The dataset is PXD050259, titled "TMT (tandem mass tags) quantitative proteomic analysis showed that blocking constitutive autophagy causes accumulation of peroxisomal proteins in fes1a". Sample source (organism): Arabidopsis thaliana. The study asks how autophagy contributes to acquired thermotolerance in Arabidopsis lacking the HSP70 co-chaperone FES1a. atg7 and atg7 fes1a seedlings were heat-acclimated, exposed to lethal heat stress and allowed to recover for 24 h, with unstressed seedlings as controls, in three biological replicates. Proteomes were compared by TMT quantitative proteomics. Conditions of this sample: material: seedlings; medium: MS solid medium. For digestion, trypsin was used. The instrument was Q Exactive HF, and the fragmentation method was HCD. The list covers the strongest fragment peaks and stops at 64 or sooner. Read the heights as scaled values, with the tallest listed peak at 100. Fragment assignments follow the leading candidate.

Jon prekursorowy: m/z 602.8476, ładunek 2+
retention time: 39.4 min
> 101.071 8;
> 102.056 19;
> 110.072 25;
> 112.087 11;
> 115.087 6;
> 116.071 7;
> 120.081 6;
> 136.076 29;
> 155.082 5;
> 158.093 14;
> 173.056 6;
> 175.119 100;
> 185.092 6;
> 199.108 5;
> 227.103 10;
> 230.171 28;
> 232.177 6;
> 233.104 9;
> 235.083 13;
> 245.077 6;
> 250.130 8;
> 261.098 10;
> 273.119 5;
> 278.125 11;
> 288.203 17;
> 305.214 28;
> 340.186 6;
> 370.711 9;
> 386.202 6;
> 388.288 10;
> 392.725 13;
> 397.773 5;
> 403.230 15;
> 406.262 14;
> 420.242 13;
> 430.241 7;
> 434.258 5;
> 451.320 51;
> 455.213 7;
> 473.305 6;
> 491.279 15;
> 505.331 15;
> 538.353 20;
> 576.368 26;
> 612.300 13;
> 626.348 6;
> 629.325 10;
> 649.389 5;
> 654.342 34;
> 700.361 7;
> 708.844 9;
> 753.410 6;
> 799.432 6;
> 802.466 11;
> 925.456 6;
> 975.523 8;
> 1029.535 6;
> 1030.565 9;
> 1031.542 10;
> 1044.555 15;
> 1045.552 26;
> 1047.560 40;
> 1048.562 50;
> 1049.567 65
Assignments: y1 (175.12) | whole tag (305.21) | b3 (576.37) | imm. E (102.06) | y3 (403.23) | b2 (505.33) | y1-NH3 (158.09) | b1 (406.26) | y5-NH3 (612.30) | imm. R-NH3 (112.09) | b5 (802.47) | y5 (629.33) | b7 (1030.57) | y6 (700.36) | internal-PELD (455.21) | y7 (799.43) | y3-NH3 (386.20) | internal-PEL (340.19) | y2-NH3 (273.12)
Candidates:
1. [+304.2071]-TVAPELDR (0.98)
Mods: a TMTpro tag on the N-terminus
Formula: C46[13C]7H90N12[15N]2O17
Matched intensity: 33%
Cleavages seen: 5 of 7
Measured neutral mass: 1203.681 Da
Residues whose order the peaks leave open: P4-E5, L6-D7